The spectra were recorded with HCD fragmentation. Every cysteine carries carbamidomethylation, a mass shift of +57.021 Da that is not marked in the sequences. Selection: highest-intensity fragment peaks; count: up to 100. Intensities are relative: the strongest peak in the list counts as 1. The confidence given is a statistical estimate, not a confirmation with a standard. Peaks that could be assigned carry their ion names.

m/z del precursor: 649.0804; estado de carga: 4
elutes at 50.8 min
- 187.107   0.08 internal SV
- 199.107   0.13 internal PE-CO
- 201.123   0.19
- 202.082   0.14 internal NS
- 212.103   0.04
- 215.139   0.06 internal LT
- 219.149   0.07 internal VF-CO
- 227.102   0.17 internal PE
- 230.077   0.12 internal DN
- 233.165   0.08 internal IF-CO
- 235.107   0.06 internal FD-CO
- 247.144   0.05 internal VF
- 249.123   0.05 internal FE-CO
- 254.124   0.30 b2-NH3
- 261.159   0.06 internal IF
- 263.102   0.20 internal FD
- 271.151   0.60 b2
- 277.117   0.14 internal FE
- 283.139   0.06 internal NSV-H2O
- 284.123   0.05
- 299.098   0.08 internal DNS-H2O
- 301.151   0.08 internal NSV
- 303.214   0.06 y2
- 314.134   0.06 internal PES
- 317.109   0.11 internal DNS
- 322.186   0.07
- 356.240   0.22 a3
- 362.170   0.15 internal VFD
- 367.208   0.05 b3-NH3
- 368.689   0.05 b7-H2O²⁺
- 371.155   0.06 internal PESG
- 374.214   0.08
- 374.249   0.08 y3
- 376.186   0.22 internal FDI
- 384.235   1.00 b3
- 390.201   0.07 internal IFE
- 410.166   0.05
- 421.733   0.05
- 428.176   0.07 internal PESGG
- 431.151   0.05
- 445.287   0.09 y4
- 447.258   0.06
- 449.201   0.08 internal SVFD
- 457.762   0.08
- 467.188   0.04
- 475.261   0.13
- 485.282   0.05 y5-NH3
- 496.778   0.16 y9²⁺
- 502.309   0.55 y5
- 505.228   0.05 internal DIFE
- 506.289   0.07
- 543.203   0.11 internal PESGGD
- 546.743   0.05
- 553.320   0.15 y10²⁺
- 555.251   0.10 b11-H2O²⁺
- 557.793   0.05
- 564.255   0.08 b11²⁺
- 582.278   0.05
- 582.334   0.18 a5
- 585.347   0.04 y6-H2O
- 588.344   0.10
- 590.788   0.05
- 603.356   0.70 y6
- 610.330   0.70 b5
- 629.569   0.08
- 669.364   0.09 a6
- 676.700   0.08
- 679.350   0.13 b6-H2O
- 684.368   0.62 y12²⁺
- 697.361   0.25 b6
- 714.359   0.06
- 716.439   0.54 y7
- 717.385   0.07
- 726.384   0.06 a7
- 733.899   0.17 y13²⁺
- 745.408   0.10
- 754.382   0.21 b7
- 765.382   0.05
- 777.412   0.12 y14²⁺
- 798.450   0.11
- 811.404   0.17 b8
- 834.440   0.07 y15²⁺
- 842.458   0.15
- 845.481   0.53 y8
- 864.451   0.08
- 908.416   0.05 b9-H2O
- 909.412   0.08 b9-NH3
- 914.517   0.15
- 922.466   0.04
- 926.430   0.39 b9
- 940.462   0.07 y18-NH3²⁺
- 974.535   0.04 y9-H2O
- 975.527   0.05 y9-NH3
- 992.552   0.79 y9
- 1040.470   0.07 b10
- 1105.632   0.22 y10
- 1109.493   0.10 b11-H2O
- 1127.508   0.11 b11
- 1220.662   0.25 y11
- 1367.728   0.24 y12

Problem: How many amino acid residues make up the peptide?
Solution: Number of residues: 24.

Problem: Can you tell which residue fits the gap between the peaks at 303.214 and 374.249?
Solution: Peak-to-peak difference 71.035; matches alanine (A), residue mass 71.037.

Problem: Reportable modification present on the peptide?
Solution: Nope.

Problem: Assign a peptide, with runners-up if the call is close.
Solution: NRIPESGGDNSVFDIFELTGAARK, 99%

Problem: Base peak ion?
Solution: Peak at m/z 384.235, assigned b3: the first 3 residues (NRI), charge 1+.

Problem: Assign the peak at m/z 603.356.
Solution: Identity of m/z 603.356: y6 - the last 6 residues (TGAARK), charge 1+.

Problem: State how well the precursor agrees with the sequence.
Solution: From the calculated m/z, 649.0806, an error of -0.3 ppm follows.